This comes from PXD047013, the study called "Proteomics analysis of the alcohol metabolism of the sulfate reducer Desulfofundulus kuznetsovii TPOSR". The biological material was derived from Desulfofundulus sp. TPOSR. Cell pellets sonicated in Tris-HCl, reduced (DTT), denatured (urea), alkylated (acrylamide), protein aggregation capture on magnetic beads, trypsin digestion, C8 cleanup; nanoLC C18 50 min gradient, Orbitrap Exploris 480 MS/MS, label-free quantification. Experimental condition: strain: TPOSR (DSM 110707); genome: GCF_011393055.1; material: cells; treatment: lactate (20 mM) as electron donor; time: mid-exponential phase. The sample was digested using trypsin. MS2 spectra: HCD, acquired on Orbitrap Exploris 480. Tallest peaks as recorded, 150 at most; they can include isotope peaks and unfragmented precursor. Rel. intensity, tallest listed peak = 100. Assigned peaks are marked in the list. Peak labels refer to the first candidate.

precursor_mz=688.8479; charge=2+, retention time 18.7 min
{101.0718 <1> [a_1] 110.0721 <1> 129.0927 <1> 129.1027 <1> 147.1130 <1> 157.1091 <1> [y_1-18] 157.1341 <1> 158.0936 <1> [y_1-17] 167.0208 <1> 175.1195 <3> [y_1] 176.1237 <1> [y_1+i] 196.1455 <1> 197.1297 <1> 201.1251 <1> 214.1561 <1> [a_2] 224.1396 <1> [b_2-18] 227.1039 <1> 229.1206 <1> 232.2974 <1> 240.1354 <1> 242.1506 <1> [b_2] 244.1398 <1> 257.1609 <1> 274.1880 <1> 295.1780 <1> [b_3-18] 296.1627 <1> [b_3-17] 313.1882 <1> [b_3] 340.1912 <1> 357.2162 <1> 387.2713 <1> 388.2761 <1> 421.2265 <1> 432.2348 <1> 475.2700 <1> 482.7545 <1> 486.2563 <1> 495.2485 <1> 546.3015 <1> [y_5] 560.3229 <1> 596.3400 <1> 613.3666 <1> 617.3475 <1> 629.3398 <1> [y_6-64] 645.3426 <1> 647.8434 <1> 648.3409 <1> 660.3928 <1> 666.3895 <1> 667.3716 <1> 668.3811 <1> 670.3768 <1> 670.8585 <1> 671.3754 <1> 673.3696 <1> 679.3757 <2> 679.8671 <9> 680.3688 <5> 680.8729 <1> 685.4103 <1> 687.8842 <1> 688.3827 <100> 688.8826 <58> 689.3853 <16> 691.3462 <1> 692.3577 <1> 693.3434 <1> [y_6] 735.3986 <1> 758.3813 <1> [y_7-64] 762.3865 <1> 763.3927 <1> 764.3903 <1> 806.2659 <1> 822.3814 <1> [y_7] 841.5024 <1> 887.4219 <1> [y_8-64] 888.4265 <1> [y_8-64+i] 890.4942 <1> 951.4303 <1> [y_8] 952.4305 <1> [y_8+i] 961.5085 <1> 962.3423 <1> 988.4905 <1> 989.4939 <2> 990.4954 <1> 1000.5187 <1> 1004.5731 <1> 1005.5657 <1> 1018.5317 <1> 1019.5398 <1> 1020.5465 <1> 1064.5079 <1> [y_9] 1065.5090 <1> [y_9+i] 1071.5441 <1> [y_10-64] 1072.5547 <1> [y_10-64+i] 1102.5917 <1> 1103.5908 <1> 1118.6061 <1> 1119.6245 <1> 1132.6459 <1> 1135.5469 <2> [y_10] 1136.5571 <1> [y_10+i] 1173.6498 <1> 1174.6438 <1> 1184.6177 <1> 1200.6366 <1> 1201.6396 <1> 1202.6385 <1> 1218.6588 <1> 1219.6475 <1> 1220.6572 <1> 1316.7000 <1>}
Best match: QIALEEM(+15.99)ATQAR - 0.80 or QIALEEM(+15.99)TAQAR - 0.20
The fragments do not clearly separate these candidates.
Measured neutral mass: 1375.681 Da